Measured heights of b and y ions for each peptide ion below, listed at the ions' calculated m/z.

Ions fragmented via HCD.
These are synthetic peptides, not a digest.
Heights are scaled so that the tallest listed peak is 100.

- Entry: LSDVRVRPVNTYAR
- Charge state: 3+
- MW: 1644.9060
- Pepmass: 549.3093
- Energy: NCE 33
# mass	Relative	ion
175.1190	100	y1
736.4044	73	b13^2
201.1234	64	b2
538.3040	64	y9^2
723.3784	64	y6
820.4312	64	y7
413.7483	45	b7^2
624.3100	45	y5
700.8859	45	b12^2
409.2194	18	y3
510.2671	18	y4
568.8304	9	b10^2
766.9182	9	y13^2
976.5323	9	y8

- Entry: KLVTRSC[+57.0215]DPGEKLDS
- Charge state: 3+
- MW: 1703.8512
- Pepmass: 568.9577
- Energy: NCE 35
# mass	Relative	ion
732.3434	100	y13^2
745.3727	87	y7
622.3086	56	b11^2
480.7502	51	b8^2
788.8854	51	y14^2
960.4931	33	b8
106.0499	26	y1
221.0768	21	y2
682.8091	18	y12^2
686.3561	15	b12^2
242.1863	13	b2
557.7873	13	b10^2
742.8981	13	b13^2
373.1900	10	y7^2
462.2558	10	y4
648.3199	10	y6
1243.6100	10	b11

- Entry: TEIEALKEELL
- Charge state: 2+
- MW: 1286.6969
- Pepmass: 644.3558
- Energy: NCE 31
# mass	Relative	ion
231.0975	100	b2
944.5299	25	y8
1043.5255	25	b9
132.1019	24	y1
815.4873	22	y7
631.3661	19	y5
1057.6140	18	y9
744.4502	13	y6
245.1860	12	y2
344.1816	11	b3
657.3454	8	b6
544.2613	7	b5
473.2242	6	b4
785.4404	6	b7

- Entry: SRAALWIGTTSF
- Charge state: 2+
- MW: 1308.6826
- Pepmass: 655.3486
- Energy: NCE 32
# mass	Relative	ion
685.3780	100	b6
798.4621	86	b7
253.1183	54	y2
855.4835	52	b8
166.0863	44	y1
499.2987	38	b5
956.5312	36	b9
1057.5789	29	b10
354.1660	12	y3
428.2454	10	b8^2
1144.6110	10	b11
386.2146	8	b4
399.7347	8	b7^2
343.1927	5	b6^2
625.3192	5	y6
478.7693	4	b9^2
512.2351	4	y5
244.1404	2	b2

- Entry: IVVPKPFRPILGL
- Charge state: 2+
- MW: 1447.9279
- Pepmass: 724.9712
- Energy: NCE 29
# mass	Relative	ion
1137.7142	100	y10
912.5665	97	y8
213.1598	95	b2
569.3608	94	y10^2
618.8950	50	y11^2
312.2282	15	b3
520.8344	12	y9^2
1236.7827	10	y11
668.4292	9	y12^2
456.7869	8	y8^2
1040.6615	7	y9
630.9131	4	b11^2
512.3442	3	y5
132.1019	2	y1
189.1234	2	y2
574.3712	2	b10^2
815.5138	2	y7
302.2074	1	y3
659.4239	1	b12^2
937.5982	1	b8
1147.7350	1	b10

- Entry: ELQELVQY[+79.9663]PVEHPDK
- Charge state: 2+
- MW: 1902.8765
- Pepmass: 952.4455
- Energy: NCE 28
# mass	Relative	ion
1291.5719	100	y10
821.4152	84	y7
1064.4448	61	y8
359.1925	37	y3
371.1925	36	b3
500.2351	35	b4
1192.5034	34	y9
1404.6559	34	y11
613.3192	29	b5
496.2514	26	y4
712.3876	20	b6
1083.4758	11	b8
1533.6985	11	y12
625.2940	9	y5
243.1339	7	b2
1545.6985	7	b12
831.3822	4	y13^2
840.4462	4	b7
646.2896	3	y10^2
702.8316	3	y11^2
147.1128	2	y1

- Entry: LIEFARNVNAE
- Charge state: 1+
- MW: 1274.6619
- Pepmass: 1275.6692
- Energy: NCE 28
# mass	Relative	ion
920.4584	100	y8
730.4246	55	b6
1128.6160	45	b10
844.4676	25	b7
1057.5789	20	b9
943.5359	14	b8
773.3900	13	y7
356.2180	12	b3
503.2864	11	b4
702.3529	8	y6
574.3235	7	b5
1049.5011	7	y9

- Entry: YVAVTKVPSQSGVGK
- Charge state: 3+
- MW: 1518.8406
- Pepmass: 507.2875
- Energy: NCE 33
# mass	Relative	ion
759.3995	100	y8
263.1390	29	b2
629.3617	29	y13^2
858.4680	24	y9
204.1343	11	y2
544.3090	9	y11^2
334.1761	8	b3
447.2562	8	y5
380.2034	7	y8^2
662.3468	7	y7
1087.6106	6	y11
360.2242	5	y4
986.5629	5	y10
493.7851	4	y10^2
593.8431	4	y12^2
678.8959	4	y14^2
147.1128	3	y1
575.3148	3	y6
303.2027	2	y3
429.7376	1	y9^2

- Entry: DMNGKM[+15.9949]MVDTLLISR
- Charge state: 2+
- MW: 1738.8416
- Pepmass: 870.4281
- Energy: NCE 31
# mass	Relative	ion
1047.5867	100	y9
817.4778	82	y7
1194.6221	82	y10
702.4509	63	y6
916.5462	53	y8
262.1510	42	y2
175.1190	39	y1
247.0747	30	b2
375.2350	28	y3
747.3943	27	y13^2
812.9146	27	y14^2
690.3729	24	y12^2
488.3191	20	y4
418.1391	18	b4
661.8622	17	y11^2
693.2695	13	b6
546.2341	12	b5
361.1176	11	b3
1379.7385	10	y12
601.4032	8	y5
923.3784	8	b8
1038.4053	6	b9

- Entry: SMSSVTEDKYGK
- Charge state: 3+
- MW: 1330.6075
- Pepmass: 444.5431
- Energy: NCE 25
# mass	Relative	ion
557.2748	100	y10^2
840.4098	26	y7
219.0798	12	b2
470.2427	12	y8^2
513.7587	11	y9^2
739.3621	9	y6
622.7950	8	y11^2
420.7085	7	y7^2
610.3195	5	y5
939.4782	5	y8
367.1976	3	y3
495.2926	3	y4
204.1343	2	y2
305.6634	2	y5^2
147.1128	1	y1
306.1118	1	b3

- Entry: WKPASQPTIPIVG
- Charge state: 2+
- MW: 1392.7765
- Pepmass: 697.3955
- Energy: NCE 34
# mass	Relative	ion
385.2445	100	y4
1009.5466	67	b9
175.1077	66	y2
315.1815	31	b2
698.3621	29	b6
1219.6833	18	b11
553.8033	15	b10^2
896.4625	14	b8
288.1918	10	y3
412.2343	10	b3
448.7349	7	b8^2
795.4148	6	b7
824.4876	5	y8
982.5568	5	y10
398.2110	4	b7^2
483.2714	4	b4
1106.5994	4	b10
349.6847	3	b6^2
505.2769	3	b9^2
610.3453	2	b11^2

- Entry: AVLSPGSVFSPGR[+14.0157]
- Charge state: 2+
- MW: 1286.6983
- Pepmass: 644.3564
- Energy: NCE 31
# mass	Relative	ion
917.4839	100	y9
459.2456	57	y9^2
577.3093	28	y5
171.1128	27	b2
1004.5160	26	y10
284.1969	18	b3
820.4312	18	y8
502.7616	15	y10^2
371.2289	12	b4
430.2408	12	y4
1117.6000	11	y11
676.3777	10	y6
763.4097	9	y7
343.2088	7	y3
189.1346	2	y1